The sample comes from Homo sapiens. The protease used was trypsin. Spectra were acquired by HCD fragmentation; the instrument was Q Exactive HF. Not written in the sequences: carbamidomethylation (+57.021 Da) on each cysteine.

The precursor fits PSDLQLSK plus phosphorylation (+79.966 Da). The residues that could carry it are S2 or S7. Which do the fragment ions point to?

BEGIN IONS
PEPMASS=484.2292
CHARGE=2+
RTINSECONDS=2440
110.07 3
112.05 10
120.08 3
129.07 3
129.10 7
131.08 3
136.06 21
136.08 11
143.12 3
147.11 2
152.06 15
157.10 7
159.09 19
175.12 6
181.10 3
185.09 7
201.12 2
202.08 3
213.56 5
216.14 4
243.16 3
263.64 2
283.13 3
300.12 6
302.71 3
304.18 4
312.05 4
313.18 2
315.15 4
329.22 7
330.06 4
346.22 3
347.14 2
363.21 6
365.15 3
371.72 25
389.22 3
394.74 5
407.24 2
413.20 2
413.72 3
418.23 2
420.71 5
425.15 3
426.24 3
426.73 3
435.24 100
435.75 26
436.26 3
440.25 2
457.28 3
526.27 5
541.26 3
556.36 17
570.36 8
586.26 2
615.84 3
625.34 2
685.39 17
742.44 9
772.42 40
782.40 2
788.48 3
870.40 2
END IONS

Putting the modification on S7 matches b2 at 185.09, b3 at 300.12 and b5 at 541.26; putting it on S2 does not. The modification is located at S7, i.e. PSDLQLS[Phospho]K.

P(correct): 99%
Peak annotations: 129.10 y1-H2O, 147.11 y1, 157.10 a2, 185.09 b2, 216.14 y2-H3PO4, 300.12 b3, 329.22 y3-H3PO4, 413.20 b4, 435.24 precursor-H3PO4++, 457.28 y4-H3PO4, 541.26 b5, 570.36 y5-H3PO4, 685.39 y6-H3PO4, 772.42 y7-H3PO4, 870.40 y7